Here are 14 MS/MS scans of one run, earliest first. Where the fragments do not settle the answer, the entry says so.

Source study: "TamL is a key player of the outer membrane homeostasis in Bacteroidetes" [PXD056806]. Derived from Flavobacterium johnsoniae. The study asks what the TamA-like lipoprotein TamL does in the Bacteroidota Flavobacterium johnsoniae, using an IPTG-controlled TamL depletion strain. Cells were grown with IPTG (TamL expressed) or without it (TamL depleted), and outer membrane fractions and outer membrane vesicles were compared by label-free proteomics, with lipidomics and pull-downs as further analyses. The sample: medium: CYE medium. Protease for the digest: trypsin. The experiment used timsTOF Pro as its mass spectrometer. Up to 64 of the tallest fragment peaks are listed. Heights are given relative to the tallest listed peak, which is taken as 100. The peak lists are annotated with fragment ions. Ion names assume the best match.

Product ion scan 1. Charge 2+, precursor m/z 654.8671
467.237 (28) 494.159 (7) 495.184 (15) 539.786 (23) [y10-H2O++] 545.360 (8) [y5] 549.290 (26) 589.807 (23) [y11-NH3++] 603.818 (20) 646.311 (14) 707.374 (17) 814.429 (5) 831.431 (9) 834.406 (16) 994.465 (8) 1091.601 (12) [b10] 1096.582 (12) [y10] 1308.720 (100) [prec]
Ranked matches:
* IVENHNGIITAK (highly likely, 90%)
Bonds covered: 3 of 11 | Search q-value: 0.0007 | Protein's organism: Flavobacterium johnsoniae

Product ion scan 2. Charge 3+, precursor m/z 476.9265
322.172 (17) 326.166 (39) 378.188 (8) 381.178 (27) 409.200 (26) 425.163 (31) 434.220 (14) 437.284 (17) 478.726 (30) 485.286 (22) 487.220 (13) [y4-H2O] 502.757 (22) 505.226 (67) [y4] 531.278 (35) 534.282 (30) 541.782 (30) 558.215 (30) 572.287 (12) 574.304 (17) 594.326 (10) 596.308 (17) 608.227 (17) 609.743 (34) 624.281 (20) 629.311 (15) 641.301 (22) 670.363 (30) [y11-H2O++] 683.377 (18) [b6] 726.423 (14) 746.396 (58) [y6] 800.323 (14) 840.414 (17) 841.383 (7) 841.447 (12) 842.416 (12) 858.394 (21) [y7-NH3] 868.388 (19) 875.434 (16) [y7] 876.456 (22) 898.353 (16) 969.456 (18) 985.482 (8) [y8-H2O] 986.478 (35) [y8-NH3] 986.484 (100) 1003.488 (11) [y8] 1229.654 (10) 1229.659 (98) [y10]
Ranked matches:
* AQILQEIKDNEK (highly likely, 90%)
Bonds covered: 5 of 11 | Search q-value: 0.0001 | Protein's organism: Flavobacterium johnsoniae

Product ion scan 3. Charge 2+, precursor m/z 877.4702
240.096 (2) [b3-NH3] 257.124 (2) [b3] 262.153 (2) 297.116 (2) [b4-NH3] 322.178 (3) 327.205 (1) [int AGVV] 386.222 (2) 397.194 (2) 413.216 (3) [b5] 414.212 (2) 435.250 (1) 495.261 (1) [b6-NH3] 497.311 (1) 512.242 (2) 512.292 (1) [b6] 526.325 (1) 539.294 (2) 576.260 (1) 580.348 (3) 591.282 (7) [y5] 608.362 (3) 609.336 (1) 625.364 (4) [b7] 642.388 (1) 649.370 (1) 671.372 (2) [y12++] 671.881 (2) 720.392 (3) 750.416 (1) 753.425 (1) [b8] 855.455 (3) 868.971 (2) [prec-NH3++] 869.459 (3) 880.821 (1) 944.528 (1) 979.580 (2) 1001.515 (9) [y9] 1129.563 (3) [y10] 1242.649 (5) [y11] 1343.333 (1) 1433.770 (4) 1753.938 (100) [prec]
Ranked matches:
* NAAGVVIQPNAKPGDFR (highly likely, 90%)
Bonds covered: 6 of 16 | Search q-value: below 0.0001 | Protein's organism: Flavobacterium johnsoniae

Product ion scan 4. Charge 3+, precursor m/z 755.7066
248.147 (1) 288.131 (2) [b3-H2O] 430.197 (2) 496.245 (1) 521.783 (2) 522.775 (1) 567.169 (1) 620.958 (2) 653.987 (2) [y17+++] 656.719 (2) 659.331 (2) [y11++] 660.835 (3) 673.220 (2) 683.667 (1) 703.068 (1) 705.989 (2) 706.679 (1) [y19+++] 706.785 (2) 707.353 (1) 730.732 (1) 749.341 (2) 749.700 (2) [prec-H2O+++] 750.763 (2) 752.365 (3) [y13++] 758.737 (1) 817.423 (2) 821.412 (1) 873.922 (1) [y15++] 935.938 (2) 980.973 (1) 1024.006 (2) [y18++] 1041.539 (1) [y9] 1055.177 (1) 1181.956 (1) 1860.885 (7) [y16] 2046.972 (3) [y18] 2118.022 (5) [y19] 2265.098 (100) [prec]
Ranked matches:
* FASVNDKGEFESPIPSDNRR (highly likely, 90%)
Bonds covered: 8 of 19 | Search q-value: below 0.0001

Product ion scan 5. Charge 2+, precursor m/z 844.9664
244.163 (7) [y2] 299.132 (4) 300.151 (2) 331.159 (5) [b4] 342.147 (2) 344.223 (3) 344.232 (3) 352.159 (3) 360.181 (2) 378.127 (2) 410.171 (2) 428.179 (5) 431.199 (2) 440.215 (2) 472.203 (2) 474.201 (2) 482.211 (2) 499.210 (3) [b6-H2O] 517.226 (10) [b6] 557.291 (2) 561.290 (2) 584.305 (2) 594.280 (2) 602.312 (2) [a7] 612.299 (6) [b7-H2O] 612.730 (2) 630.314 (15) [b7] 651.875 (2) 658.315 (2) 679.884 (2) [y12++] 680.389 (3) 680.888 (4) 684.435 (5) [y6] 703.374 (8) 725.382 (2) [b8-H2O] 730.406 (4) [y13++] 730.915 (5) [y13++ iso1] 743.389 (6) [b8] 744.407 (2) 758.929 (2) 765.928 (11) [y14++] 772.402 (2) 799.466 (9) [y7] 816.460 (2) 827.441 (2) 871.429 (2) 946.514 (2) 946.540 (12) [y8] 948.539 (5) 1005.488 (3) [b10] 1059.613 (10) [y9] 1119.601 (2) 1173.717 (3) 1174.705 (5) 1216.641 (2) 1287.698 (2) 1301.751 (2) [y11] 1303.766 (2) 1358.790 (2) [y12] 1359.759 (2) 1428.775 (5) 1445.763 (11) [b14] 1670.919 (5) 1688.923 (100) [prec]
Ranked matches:
* ASATGELIFDNVKVPK (almost certain, 99%)
Bonds covered: 10 of 15 | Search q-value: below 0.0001

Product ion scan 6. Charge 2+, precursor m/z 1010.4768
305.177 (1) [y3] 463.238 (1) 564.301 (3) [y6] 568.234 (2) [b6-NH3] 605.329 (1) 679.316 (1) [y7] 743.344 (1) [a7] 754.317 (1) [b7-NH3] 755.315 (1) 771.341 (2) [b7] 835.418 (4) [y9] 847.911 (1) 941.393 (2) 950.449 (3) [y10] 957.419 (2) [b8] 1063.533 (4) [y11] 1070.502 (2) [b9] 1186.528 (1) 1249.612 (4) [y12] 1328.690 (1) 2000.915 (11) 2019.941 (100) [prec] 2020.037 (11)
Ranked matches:
* IGENGNWWIDGVDTGTSAK (highly likely, 90%)
Bonds covered: 7 of 18 | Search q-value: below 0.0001

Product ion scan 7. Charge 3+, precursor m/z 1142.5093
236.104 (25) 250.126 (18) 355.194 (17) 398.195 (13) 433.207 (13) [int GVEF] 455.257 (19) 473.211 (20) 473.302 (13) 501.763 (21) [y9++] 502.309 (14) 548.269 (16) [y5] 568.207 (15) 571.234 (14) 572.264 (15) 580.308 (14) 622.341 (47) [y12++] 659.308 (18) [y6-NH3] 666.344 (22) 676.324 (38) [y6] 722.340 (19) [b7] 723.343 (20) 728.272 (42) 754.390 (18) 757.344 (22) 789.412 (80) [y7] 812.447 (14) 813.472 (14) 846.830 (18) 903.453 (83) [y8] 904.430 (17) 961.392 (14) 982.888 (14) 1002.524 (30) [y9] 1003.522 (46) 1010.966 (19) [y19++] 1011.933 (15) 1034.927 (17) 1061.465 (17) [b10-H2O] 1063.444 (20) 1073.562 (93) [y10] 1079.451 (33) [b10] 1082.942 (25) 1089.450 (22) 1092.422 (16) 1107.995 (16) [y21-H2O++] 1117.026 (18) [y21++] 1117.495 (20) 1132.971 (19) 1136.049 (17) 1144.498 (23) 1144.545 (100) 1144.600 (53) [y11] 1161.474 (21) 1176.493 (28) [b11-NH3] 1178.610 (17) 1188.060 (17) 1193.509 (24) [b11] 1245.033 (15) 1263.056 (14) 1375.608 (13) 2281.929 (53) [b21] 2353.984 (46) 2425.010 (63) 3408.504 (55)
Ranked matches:
* YTGTLDANDQNPDDDGVEFDVAAVNIQENGTK (highly likely, 90%)
Bonds covered: 12 of 31 | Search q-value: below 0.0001 | Protein's organism: Flavobacterium johnsoniae

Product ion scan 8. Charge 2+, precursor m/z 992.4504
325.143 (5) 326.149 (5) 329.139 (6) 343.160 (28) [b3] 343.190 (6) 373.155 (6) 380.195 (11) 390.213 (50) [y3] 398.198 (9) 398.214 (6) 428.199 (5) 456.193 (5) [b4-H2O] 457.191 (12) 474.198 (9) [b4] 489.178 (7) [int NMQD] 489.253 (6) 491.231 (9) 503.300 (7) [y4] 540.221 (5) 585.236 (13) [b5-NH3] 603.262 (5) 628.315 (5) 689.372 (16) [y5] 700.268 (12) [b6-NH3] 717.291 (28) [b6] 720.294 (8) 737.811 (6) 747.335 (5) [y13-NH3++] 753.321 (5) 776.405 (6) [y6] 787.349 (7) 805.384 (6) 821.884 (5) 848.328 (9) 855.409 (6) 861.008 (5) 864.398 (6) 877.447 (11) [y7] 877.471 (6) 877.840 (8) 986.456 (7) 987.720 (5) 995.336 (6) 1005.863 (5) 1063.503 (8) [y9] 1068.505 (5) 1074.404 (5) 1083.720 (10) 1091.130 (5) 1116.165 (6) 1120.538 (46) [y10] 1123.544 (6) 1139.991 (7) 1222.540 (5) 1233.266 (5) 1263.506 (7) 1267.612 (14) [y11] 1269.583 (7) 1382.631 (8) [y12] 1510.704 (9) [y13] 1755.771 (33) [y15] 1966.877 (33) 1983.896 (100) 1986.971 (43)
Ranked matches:
* EVNMQDFGGETSWIGWK (almost certain, 99%)
Bonds covered: 12 of 16 | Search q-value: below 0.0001 | Protein's organism: Flavobacterium johnsoniae

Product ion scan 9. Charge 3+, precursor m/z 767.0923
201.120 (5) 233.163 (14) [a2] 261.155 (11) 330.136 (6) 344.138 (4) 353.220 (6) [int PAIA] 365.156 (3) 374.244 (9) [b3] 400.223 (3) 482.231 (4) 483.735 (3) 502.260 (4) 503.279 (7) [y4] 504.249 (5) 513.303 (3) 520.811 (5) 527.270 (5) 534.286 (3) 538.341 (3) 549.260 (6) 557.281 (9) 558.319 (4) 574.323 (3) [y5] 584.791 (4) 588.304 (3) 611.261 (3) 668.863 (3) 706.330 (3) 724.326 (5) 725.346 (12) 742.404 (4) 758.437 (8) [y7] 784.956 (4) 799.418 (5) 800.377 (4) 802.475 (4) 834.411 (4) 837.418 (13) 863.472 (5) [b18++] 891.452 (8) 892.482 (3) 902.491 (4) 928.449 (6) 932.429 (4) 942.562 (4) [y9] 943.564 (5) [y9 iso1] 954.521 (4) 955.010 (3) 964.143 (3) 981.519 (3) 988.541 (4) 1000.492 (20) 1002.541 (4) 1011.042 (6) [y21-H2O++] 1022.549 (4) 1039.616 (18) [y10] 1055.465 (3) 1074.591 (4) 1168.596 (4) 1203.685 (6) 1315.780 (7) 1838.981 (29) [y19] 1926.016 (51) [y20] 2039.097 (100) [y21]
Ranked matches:
* FILSGGGTGGHIYPAIAIANELK (highly likely, 90%)
Bonds covered: 8 of 22 | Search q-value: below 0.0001 | Protein's organism: Flavobacterium johnsoniae

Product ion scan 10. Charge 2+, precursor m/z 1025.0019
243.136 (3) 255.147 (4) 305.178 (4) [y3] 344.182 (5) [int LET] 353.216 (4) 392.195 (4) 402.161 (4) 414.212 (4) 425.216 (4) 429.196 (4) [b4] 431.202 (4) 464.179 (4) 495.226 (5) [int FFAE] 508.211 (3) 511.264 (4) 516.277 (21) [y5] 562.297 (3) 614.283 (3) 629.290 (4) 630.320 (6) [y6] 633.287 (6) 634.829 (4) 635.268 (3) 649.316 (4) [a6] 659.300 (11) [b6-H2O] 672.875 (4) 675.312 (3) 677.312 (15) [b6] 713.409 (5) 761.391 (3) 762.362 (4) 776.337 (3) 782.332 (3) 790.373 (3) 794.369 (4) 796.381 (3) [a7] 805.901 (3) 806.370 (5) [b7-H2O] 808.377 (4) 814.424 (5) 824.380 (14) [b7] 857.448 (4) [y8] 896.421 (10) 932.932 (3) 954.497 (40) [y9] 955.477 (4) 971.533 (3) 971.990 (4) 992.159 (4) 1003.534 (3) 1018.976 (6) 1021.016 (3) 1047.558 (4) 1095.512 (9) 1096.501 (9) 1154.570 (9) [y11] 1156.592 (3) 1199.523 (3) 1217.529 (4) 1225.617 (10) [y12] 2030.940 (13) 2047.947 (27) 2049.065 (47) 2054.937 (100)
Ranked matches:
* ADLETFFAEAPNLNPNASK (almost certain, 99%)
Bonds covered: 9 of 18 | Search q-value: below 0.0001 | Protein's organism: Flavobacterium johnsoniae

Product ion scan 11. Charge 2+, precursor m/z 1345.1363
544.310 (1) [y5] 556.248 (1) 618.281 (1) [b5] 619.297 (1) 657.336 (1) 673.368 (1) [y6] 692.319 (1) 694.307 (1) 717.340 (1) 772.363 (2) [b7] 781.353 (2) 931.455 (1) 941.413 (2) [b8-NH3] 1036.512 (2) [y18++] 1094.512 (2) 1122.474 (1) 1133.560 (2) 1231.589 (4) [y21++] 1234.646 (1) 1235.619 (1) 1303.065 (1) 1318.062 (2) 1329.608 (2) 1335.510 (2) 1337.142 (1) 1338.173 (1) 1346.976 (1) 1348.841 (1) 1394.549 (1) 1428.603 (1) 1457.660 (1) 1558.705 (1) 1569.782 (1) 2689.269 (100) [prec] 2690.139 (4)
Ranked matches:
* NIFENPGWYTAYTPYQAEIAQGR (about even, 60%)

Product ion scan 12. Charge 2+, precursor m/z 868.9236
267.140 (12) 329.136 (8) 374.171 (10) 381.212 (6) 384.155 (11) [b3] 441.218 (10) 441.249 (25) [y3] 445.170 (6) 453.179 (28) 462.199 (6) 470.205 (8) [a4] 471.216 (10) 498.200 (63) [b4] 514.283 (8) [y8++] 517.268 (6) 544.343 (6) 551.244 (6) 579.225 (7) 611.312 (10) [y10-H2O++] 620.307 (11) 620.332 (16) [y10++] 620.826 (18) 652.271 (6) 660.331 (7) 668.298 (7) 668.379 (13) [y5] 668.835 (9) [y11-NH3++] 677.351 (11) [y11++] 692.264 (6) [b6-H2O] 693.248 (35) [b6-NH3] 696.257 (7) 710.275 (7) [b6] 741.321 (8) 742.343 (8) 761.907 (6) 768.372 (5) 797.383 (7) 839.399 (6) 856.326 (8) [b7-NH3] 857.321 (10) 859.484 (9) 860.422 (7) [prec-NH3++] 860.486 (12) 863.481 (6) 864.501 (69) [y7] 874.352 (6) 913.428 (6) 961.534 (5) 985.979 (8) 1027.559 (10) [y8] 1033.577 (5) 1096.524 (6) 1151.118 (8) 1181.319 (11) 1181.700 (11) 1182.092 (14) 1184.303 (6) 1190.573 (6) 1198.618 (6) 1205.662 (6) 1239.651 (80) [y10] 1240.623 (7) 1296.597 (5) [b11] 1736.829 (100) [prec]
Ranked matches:
* YGYNPDYPVNIFFK (highly likely, 90%)
Bonds covered: 6 of 13 | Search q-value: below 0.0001 | Protein's organism: Flavobacterium johnsoniae

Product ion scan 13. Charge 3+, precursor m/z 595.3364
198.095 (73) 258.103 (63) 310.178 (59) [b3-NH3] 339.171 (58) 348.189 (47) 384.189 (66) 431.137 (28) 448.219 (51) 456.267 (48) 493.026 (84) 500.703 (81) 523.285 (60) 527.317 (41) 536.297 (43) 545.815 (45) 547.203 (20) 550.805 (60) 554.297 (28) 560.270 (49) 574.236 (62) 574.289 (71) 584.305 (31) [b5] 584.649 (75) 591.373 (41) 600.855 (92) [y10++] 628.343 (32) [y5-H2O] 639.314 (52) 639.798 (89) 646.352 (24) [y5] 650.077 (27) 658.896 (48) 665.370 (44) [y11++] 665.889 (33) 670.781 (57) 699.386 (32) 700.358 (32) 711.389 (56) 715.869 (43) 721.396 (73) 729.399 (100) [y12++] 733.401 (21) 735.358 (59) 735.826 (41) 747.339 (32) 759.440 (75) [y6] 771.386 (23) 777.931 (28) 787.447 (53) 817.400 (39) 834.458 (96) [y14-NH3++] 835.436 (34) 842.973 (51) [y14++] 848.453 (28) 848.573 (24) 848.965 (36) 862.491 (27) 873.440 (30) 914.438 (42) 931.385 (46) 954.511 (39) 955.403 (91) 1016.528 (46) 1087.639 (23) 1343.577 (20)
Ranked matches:
* VNLQEILNTLEVDRK (highly likely, 90%)
Bonds covered: 6 of 14 | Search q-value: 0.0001 | Protein's organism: Flavobacterium johnsoniae

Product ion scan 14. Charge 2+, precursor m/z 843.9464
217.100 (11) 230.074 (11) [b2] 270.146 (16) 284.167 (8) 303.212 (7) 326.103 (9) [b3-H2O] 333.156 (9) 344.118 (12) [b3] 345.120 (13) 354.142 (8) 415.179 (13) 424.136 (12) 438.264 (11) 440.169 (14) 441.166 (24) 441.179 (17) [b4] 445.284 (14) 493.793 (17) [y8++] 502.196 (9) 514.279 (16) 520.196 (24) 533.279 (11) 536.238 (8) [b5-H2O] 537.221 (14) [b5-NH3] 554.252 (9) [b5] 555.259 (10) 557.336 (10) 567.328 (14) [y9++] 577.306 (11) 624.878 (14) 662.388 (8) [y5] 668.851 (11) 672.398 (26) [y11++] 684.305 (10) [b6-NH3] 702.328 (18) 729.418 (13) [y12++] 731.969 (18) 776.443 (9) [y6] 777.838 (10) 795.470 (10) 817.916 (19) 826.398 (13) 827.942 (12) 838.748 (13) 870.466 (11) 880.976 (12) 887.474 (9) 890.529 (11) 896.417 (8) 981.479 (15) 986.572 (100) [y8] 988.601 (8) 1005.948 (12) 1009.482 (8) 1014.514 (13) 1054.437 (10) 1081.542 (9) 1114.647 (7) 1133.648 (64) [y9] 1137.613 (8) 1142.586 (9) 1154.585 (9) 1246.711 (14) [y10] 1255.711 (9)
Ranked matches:
* DNNPIFPLNLFQVR (almost certain, 99%)
Bonds covered: 7 of 13 | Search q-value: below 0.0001